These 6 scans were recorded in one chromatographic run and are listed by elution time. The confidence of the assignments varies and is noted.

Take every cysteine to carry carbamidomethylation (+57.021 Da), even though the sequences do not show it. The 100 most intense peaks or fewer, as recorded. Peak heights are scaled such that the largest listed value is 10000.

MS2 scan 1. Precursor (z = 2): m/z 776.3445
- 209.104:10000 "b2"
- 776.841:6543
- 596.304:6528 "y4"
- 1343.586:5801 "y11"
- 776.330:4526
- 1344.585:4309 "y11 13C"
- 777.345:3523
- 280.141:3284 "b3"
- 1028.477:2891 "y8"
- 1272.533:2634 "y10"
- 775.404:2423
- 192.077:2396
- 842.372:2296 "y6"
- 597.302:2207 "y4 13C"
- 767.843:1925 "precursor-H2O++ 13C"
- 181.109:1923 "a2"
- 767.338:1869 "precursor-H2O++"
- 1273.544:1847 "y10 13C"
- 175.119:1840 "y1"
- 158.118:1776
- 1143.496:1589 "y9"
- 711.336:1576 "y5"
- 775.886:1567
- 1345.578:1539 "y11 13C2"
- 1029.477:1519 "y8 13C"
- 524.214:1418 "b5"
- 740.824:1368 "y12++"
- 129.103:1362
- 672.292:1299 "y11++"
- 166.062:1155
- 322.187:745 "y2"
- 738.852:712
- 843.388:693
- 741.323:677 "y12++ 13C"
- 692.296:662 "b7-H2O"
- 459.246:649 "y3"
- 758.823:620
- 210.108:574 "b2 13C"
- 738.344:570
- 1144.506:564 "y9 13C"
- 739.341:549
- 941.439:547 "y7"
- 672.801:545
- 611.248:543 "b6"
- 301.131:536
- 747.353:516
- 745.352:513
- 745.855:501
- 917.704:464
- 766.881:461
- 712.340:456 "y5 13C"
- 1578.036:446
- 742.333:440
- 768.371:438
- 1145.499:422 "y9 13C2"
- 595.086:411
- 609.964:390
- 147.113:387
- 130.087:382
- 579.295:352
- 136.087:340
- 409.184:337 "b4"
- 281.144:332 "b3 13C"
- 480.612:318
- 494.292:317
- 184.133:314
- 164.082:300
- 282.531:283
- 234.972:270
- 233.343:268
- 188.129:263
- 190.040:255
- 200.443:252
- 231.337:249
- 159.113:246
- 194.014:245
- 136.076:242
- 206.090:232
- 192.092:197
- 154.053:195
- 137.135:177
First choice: AHAEDSVMDHHFR
Estimated probability: 0.99
Observed mass: 1550.674 Da

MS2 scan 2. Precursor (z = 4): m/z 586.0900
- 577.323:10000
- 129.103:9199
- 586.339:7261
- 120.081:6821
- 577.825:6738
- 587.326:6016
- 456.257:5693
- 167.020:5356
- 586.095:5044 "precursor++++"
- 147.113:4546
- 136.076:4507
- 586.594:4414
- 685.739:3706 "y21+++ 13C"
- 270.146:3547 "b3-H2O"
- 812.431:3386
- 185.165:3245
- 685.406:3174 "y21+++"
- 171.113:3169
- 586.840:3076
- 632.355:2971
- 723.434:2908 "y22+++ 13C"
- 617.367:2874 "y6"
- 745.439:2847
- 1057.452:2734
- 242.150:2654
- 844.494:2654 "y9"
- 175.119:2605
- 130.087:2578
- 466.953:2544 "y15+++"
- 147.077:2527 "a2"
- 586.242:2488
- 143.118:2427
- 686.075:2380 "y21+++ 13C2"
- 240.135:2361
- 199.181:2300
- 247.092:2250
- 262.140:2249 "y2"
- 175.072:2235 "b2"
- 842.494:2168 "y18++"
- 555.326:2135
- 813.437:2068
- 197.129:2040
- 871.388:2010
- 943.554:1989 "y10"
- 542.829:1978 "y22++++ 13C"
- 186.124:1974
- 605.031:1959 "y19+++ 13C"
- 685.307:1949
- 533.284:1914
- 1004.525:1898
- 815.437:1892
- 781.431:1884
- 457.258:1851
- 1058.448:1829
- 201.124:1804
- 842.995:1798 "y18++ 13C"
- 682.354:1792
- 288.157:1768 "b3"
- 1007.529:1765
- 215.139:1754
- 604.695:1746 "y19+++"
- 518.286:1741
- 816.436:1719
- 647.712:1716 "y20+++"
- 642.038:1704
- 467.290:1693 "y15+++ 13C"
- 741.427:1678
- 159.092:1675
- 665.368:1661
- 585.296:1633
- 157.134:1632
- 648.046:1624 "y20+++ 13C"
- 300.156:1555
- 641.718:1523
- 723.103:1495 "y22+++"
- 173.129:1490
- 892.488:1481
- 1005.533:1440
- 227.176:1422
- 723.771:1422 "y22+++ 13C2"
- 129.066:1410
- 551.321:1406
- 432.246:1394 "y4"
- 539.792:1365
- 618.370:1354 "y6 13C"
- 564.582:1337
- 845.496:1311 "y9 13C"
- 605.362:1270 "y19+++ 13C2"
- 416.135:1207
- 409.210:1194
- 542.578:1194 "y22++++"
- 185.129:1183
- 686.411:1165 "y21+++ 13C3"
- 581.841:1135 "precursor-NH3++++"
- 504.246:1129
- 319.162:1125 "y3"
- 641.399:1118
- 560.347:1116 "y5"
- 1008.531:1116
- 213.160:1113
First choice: SSLLEKGLDGAKKAVGGLGKLGKD
Estimated probability: 0.99
Observed mass: 2340.331 Da

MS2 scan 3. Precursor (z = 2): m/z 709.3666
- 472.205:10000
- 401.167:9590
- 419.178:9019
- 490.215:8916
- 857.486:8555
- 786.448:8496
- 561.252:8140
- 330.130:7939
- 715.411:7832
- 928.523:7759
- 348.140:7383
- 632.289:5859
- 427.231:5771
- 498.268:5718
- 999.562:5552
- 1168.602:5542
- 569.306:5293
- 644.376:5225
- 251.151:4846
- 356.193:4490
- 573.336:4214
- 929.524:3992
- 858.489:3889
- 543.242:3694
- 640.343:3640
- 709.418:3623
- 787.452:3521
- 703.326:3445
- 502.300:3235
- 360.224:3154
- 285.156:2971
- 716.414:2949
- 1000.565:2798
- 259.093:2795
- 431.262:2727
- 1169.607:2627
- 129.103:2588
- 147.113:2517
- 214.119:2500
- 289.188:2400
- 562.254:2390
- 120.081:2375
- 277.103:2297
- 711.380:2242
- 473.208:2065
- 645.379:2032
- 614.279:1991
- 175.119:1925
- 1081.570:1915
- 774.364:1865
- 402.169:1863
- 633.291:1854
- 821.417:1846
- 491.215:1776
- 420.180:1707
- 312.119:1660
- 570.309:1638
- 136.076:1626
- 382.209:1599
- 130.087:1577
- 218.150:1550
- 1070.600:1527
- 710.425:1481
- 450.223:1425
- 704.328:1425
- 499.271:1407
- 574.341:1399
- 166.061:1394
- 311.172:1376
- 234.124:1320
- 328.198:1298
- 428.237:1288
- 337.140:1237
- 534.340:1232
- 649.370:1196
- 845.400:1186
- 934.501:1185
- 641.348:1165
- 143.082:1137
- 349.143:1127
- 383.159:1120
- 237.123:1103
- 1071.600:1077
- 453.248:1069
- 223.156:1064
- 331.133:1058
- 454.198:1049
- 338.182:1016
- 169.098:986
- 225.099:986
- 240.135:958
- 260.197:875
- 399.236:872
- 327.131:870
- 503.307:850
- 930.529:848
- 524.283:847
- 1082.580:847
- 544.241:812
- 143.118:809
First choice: [Acetyl]-HPAAAAAAAAAAAAAAGA
Estimated probability: 0.60
Could also be: KGSGKGEEVEAGAAK (0.05); none of these (0.35)
Observed mass: 1416.719 Da

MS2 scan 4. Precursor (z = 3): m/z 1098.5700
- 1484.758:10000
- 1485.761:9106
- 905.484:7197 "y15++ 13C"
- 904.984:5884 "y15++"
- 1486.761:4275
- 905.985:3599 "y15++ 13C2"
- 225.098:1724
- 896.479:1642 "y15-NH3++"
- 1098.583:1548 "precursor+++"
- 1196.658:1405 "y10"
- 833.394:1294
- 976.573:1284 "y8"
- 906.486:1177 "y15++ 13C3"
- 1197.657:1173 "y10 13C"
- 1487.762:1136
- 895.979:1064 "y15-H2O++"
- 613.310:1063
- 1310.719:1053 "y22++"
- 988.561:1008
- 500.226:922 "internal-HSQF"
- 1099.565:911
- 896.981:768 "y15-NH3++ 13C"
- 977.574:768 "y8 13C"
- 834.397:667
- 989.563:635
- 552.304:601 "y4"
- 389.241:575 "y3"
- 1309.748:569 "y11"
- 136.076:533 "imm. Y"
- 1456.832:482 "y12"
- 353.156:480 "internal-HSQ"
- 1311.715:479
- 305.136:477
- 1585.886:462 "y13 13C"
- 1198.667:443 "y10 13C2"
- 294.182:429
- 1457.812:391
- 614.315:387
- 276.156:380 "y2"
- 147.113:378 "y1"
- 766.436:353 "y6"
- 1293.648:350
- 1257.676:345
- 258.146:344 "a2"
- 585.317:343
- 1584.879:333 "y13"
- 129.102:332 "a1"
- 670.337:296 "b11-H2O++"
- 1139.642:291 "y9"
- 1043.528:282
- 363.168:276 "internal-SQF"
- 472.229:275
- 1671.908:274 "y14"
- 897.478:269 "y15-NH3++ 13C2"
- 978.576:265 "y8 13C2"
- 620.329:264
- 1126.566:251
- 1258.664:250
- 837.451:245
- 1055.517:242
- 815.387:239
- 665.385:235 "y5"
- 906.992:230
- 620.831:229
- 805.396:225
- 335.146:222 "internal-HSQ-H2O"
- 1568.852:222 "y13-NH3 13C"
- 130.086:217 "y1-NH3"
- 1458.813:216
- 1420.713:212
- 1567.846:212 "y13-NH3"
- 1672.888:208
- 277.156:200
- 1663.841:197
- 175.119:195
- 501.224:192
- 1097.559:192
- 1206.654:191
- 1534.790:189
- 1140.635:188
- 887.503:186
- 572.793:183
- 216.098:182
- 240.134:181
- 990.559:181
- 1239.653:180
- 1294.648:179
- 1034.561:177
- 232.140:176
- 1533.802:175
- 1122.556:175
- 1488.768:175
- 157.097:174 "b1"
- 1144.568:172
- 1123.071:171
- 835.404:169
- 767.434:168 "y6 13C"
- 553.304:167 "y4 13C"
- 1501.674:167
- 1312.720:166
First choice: [Carbamyl]-LEEMQVKEVVEKHSQFLGYPITLYLEK
Estimated probability: 0.99
Observed mass: 3292.688 Da

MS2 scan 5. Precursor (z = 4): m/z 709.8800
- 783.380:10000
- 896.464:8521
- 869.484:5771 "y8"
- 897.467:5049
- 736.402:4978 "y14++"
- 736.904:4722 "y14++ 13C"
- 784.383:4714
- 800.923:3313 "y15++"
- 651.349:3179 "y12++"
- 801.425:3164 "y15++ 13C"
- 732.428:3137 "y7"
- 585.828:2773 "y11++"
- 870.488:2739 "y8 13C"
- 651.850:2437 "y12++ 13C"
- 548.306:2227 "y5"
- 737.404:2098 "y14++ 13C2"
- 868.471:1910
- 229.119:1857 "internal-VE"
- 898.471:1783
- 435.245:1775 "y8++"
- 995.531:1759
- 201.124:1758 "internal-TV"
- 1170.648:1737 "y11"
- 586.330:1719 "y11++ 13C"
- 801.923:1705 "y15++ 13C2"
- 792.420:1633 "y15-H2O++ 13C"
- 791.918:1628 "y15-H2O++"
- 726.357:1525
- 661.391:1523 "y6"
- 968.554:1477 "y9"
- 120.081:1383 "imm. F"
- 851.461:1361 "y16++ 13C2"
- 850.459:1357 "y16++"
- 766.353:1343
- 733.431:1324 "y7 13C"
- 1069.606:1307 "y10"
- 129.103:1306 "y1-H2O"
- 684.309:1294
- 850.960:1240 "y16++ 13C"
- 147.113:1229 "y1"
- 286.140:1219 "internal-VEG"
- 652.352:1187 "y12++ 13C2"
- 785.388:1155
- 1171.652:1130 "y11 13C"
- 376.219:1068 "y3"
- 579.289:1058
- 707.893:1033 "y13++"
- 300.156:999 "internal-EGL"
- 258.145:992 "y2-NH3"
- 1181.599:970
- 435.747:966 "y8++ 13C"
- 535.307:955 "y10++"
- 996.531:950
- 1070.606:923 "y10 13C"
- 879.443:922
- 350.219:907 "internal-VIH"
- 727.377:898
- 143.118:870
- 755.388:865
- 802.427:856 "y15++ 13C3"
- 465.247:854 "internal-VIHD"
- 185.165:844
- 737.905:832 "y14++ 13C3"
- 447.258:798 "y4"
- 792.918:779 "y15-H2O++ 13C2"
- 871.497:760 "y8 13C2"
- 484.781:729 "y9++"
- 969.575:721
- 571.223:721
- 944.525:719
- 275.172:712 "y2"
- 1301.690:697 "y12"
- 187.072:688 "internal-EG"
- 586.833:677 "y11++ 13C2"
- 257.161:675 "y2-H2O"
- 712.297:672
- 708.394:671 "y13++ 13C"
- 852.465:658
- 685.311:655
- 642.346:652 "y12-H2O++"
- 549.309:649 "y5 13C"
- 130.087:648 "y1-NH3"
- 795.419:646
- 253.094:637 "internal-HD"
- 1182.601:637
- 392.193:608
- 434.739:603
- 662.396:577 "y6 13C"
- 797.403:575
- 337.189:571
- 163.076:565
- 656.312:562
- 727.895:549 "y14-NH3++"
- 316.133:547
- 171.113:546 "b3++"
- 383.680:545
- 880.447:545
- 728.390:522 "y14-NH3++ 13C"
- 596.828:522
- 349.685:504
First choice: [Acetyl]-AKVIHDNFGIVEGLMTTVHAITATQK
Estimated probability: 0.99
Observed mass: 2835.491 Da

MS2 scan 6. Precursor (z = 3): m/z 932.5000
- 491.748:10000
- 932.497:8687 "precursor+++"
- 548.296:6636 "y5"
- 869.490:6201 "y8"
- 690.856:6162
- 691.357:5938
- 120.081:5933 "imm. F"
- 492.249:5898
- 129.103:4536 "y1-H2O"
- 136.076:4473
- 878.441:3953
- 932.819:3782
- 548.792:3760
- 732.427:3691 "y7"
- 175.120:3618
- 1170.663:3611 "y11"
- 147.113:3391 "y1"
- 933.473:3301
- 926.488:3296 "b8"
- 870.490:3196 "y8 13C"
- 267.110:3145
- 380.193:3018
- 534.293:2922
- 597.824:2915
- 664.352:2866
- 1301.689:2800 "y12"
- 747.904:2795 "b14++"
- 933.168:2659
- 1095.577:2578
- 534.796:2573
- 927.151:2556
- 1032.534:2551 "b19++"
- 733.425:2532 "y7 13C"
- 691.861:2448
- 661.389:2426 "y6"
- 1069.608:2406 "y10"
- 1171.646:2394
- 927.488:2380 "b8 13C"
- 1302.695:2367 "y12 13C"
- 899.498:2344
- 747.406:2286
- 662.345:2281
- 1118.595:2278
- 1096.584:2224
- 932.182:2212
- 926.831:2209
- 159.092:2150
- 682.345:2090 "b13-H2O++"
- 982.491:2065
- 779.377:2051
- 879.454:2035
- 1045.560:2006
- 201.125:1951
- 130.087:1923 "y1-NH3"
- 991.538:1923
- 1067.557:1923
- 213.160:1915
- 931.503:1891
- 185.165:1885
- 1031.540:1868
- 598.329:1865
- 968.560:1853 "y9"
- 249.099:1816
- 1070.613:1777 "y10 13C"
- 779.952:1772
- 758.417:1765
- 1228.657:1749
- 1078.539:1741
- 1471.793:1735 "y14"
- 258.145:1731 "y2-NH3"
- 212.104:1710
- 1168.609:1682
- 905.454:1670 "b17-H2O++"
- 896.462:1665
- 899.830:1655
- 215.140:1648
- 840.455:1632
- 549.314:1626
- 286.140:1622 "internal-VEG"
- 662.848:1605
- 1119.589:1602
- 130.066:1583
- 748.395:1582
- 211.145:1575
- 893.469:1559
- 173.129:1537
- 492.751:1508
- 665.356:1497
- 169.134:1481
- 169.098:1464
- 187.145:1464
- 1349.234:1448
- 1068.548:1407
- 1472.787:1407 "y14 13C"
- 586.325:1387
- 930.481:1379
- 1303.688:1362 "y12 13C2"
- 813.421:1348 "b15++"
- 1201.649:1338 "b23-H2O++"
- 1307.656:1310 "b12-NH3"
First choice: AKVIHDN[Deamidated]FGIVEGLMTTVHAITATQK
Estimated probability: 0.80
Could also be: AKVIHDNFGIVEGLMTTVHAITATQK with an M+1 precursor (0.10)
Deamidation and a 13C precursor both add about 1 Da.
Observed mass: 2794.478 Da

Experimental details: The analysed material came from Homo sapiens. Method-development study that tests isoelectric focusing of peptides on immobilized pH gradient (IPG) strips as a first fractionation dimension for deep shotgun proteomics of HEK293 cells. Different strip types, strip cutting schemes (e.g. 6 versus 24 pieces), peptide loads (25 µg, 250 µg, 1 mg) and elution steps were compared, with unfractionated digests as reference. Recorded for this sample: run type: fraction series; strain: HEK293; material: cells; dose: 250 µg peptide; fraction: 05. Fragment ions were generated by HCD.